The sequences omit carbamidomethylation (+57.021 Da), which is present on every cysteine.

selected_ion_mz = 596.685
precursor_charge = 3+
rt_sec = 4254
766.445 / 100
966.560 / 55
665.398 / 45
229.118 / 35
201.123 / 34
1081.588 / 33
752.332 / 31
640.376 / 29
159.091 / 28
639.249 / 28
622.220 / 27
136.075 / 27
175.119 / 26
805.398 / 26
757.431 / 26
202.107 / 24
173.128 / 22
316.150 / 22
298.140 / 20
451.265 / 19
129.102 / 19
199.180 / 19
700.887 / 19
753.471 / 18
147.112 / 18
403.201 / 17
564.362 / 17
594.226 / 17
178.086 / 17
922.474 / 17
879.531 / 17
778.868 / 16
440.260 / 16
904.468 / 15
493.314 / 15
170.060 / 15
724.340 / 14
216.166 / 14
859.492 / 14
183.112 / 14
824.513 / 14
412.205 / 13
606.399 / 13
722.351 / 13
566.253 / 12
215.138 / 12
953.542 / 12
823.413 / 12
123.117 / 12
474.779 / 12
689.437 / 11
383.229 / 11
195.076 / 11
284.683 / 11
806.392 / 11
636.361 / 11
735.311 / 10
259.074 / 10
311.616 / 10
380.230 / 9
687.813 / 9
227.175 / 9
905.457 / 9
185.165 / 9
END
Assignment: ILH(ox)LLTQEALSIHGVK, probability 90%
Modifications: oxidation on H3
Elemental formula: C81H138N22O23
Explained intensity: 19%
Backbone bonds with an ion: 11 of 15
Protein: Delta-1-pyrroline-5-carboxylate synthase (Aldh18a1, Q9Z110)
Position in protein: 515-530
Precursor neutral mass: 1787.033 Da
Fragment annotation:
129.102 → y1-H2O
147.112 → y1
199.180 → a2
227.175 → b2
380.230 → b3
440.260 → y4
493.314 → b4
606.399 → b5
640.376 → y6
689.437 → b6-H2O
753.471 → y7
824.513 → y8
953.542 → y9
1081.588 → y10

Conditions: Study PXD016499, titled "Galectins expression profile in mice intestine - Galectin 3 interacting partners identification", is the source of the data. The sample comes from Mus musculus. Sample details: strain: C57BL/6; material: jejunum enterocytes. Protein cleavage by trypsin. How were the ions fragmented? By HCD.